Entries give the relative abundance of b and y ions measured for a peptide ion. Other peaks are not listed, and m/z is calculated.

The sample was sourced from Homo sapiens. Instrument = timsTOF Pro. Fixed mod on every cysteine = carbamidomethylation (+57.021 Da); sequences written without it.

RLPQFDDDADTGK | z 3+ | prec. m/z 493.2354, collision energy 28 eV
495.304 | 100.0 [b(4)]
642.372 | 63.5 [b(5)]
492.201 | 61.2 [y(9)^2]
270.192 | 45.3 [b(2)]
836.327 | 45.3 [y(8)]
721.300 | 41.2 [y(7)]
420.209 | 36.5 [y(4)]
606.273 | 35.9 [y(6)]
491.246 | 33.5 [y(5)]
983.395 | 32.3 [y(9)]
305.182 | 31.2 [y(3)]
757.399 | 28.2 [b(6)]
367.245 | 26.5 [b(3)]
587.262 | 14.7 [b(10)^2]

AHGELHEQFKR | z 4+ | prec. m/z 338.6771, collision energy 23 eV
422.725 | 100.0 [y(6)^2]
707.383 | 94.7 [y(5)]
578.341 | 75.5 [y(4)]
844.442 | 62.7 [y(6)]
209.103 | 61.7 [b(2)]
303.214 | 60.6 [y(2)]
450.282 | 54.2 [y(3)]

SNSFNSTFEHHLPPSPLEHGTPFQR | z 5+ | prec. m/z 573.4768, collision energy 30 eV
731.875 | 100.0 [y(13)^2]
842.427 | 80.7 [y(7)]
289.114 | 72.7 [b(3)]
450.246 | 66.5 [y(3)]
634.823 | 48.9 [y(11)^2]
421.717 | 45.5 [y(7)^2]
856.947 | 39.2 [y(15)^2]
547.299 | 37.5 [y(4)]
591.307 | 35.8 [y(10)^2]
648.346 | 33.5 [y(5)]
1063.532 | 33.5 [y(18)^2]
1084.553 | 32.4 [y(9)]
1181.606 | 26.7 [y(10)]
705.368 | 25.6 [y(6)]
971.469 | 17.0 [y(8)]

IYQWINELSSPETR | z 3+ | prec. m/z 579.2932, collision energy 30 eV
676.326 | 100.0 [y(6)]
502.262 | 93.2 [y(4)]
405.209 | 81.5 [y(3)]
789.410 | 54.8 [y(7)]
405.213 | 45.6 [b(3)]
589.294 | 37.4 [y(5)]
591.293 | 36.9 [b(4)]
276.167 | 33.5 [y(2)]
947.462 | 31.1 [b(7)]
704.377 | 30.6 [b(5)]
1032.496 | 29.1 [y(9)]
918.453 | 24.3 [y(8)]
1145.580 | 23.8 [y(10)]
818.420 | 15.5 [b(6)]

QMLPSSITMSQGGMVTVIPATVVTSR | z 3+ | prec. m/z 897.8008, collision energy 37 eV
830.473 | 100.0 [y(8)]
462.267 | 56.4 [y(4)]
943.557 | 54.9 [y(9)]
644.307 | 51.5 [b(6)]
373.190 | 50.5 [b(3)]
472.282 | 49.0 [y(9)^2]
561.336 | 39.7 [y(5)]
260.106 | 37.7 [b(2)]
1042.625 | 35.8 [y(10)]
757.391 | 34.3 [b(7)]
989.479 | 33.3 [b(9)]
733.420 | 32.8 [y(7)]
415.740 | 30.4 [y(8)^2]
1143.673 | 28.4 [y(11)]
858.439 | 27.9 [b(8)]
1160.106 | 23.0 [y(23)^2]
662.383 | 17.2 [y(6)]
715.905 | 4.4 [y(14)^2]

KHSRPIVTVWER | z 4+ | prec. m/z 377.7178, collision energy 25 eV
490.241 | 100.0 [y(3)]
360.219 | 57.0 [b(6)^2]
304.162 | 56.5 [y(2)]
409.753 | 51.3 [b(7)^2]
818.500 | 46.6 [b(7)]
589.309 | 41.5 [y(4)]
460.277 | 40.9 [b(8)^2]
667.372 | 38.9 [b(11)^2]
902.509 | 29.0 [y(7)]
719.431 | 14.5 [b(6)]
919.547 | 13.5 [b(8)]
509.294 | 12.4 [b(4)]

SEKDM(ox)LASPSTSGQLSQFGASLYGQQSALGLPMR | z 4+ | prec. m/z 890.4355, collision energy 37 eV
774.864 | 100.0 [b(15)^2]
898.462 | 95.0 [y(17)^2]
720.323 | 89.9 [b(6)]
403.212 | 85.7 [y(3)]
1320.673 | 74.8 [y(12)]
757.439 | 73.1 [y(7)]
844.471 | 66.4 [y(8)]
882.409 | 62.2 [b(17)^2]
1294.103 | 62.2 [b(25)^2]
1019.973 | 52.1 [b(20)^2]
516.296 | 51.3 [y(4)]
717.382 | 49.6 [y(13)^2]
878.392 | 49.6 [b(8)]
573.318 | 44.5 [y(5)]
818.380 | 43.7 [b(16)^2]
460.204 | 34.4 [b(4)]
1157.609 | 33.6 [y(11)]
1120.031 | 29.4 [b(22)^2]
686.402 | 20.2 [y(6)]

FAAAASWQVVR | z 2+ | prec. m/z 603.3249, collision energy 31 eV
774.426 | 100.0 [y(6)]
987.537 | 84.9 [y(9)]
290.150 | 62.0 [b(3)]
274.187 | 53.1 [y(2)]
219.113 | 52.1 [b(2)]
845.463 | 47.9 [y(7)]
432.224 | 45.8 [b(5)]
373.256 | 43.2 [y(3)]
361.187 | 42.2 [b(4)]
916.500 | 37.5 [y(8)]
501.314 | 33.9 [y(4)]
687.394 | 31.2 [y(5)]
1058.574 | 12.5 [y(10)]

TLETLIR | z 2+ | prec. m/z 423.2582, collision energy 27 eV
631.377 | 100.0 [y(5)]
502.335 | 33.3 [y(4)]
288.203 | 13.9 [y(2)]
344.182 | 12.8 [b(3)]
401.287 | 12.4 [y(3)]
215.139 | 10.4 [b(2)]
744.461 | 10.3 [y(6)]

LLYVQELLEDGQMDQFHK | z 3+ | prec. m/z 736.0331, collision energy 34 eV
805.366 | 100.0 [y(6)]
431.240 | 71.0 [y(3)]
495.727 | 63.1 [y(8)^2]
674.304 | 61.6 [y(11)^2]
390.239 | 57.4 [b(3)]
553.240 | 56.8 [y(9)^2]
559.299 | 55.3 [y(4)]
990.462 | 51.1 [y(16)^2]
730.846 | 47.4 [y(12)^2]
403.187 | 45.8 [y(6)^2]
227.175 | 41.6 [b(2)]
859.396 | 41.1 [y(14)^2]
284.172 | 40.5 [y(2)]
990.446 | 40.0 [y(8)]
489.307 | 38.4 [b(4)]
859.492 | 38.4 [b(7)]
617.761 | 35.8 [y(10)^2]
1460.684 | 33.2 [y(12)]
908.930 | 32.6 [y(15)^2]
674.326 | 32.1 [y(5)]
1047.004 | 32.1 [y(17)^2]
972.576 | 29.5 [b(8)]
795.367 | 26.8 [y(13)^2]
746.408 | 25.8 [b(6)]
1105.473 | 24.2 [y(9)]
617.366 | 22.1 [b(5)]
1234.516 | 16.3 [y(10)]
933.425 | 10.5 [y(7)]
1347.600 | 10.5 [y(11)]

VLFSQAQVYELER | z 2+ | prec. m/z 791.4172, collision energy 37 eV
709.352 | 100.0 [y(5)]
1007.516 | 67.9 [y(8)]
646.356 | 52.7 [b(6)]
808.420 | 41.7 [y(6)]
936.479 | 41.7 [y(7)]
546.288 | 38.0 [y(4)]
417.246 | 36.8 [y(3)]
1369.675 | 30.3 [y(11)]
360.228 | 28.8 [b(3)]
873.483 | 27.0 [b(8)]
774.414 | 25.7 [b(7)]
304.162 | 22.6 [y(2)]
575.319 | 22.1 [b(5)]
1135.574 | 18.0 [y(9)]
447.260 | 17.5 [b(4)]
213.160 | 17.2 [b(2)]
1036.546 | 13.9 [b(9)]
1222.606 | 7.2 [y(10)]
1165.589 | 5.1 [b(10)]

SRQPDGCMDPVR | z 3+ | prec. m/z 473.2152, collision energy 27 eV
584.279 | 100.0 [b(5)]
244.140 | 69.7 [b(2)]
932.371 | 51.7 [b(8)]
372.199 | 42.7 [b(3)]
617.308 | 40.5 [y(5)]
371.240 | 37.1 [y(3)]
486.267 | 24.7 [y(4)]
801.331 | 12.9 [b(7)]

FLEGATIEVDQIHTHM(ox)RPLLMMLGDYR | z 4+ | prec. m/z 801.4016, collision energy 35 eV
943.963 | 100.0 [y(15)^2]
390.202 | 80.9 [b(3)]
1236.103 | 78.2 [y(20)^2]
727.370 | 73.6 [b(13)^2]
510.231 | 71.8 [y(4)]
338.182 | 70.0 [y(2)]
518.261 | 60.9 [b(5)]
619.309 | 53.6 [b(6)]
1171.582 | 51.8 [y(19)^2]
556.286 | 50.9 [y(9)^2]
1292.645 | 49.1 [y(21)^2]
875.433 | 48.2 [y(14)^2]
1064.534 | 46.4 [y(17)^2]
447.224 | 44.6 [b(4)]
261.160 | 36.4 [b(2)]
623.315 | 30.0 [y(5)]
960.504 | 10.0 [b(9)]
453.209 | 8.2 [y(3)]

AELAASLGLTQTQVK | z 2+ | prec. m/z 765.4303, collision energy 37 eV
456.245 | 100.0 [b(5)]
1074.615 | 98.9 [y(10)]
475.287 | 88.4 [y(4)]
603.346 | 84.2 [y(5)]
713.383 | 74.8 [b(8)]
704.394 | 69.5 [y(6)]
1284.679 | 62.1 [b(13)]
1216.690 | 60.0 [y(12)]
817.478 | 58.9 [y(7)]
385.208 | 51.6 [b(4)]
314.171 | 47.4 [b(3)]
656.361 | 46.3 [b(7)]
987.583 | 46.3 [y(9)]
374.240 | 43.2 [y(3)]
874.499 | 32.6 [y(8)]
1145.652 | 10.5 [y(11)]